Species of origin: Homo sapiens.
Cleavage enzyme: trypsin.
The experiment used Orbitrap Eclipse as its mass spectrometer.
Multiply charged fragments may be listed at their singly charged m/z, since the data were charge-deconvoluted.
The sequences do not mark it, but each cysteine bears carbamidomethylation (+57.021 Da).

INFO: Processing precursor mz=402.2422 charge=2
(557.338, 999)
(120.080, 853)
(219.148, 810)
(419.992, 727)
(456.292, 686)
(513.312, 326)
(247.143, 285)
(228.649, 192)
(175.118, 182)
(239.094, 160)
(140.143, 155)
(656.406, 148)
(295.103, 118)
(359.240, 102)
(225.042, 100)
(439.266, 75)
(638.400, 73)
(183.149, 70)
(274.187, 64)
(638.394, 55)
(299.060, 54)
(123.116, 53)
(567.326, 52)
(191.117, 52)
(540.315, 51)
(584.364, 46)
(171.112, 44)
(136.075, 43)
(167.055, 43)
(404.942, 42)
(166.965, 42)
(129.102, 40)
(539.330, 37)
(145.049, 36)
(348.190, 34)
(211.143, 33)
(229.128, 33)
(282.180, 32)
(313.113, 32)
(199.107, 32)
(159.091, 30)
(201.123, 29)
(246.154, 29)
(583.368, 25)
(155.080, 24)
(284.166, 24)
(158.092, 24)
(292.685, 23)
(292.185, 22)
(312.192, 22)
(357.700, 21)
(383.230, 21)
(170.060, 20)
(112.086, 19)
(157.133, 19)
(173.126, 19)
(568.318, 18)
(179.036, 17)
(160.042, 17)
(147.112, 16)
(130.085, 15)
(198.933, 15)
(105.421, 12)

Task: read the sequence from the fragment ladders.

Neutral precursor mass: 802.470 Da, from m/z 402.2422 at charge 2+.

From the C-terminus, the y series, with water plus one proton (19.018) as its origin:
y1 175.118: +156.100 = R
y3 359.240: +184.122 = a gap consistent with A + L/I
y4 456.292: +97.052 = P
y5 557.338: +101.046 = T
y6 656.406: +99.068 = V
Gap between the last y ion and the whole peptide (MH+): 147.07 = F

The b-ion series, read from the N-terminus, with a start of 1.007 (one proton):
b2 247.143: +246.136 = a gap consistent with F + V
b3 348.190: +101.047 = T

Sequence with mass gaps: FVTP<gap 184.122>R.

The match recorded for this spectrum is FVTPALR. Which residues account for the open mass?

Gap 184.122 -> AL (184.121)
Total: 802.470 Da calculated, 802.470 Da from the precursor.

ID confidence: 98%
Marked peaks:
imm(R-NH3) 112.086
imm(F) 120.080
y1-NH3 158.092
int(TP-CO) 171.112
int(VT-CO) 173.126
y1 175.118
int(TP) 199.107
int(VT) 201.123
a2 219.148
y4++ 228.649
b2 247.143
int(PAL) 282.180
b3 348.190
y3 359.240
int(TPAL) 383.230
y4-NH3 439.266
y4 456.292
y5-H2O 539.330
y5-NH3 540.315
y5 557.338
y6-H2O 638.400
y6 656.406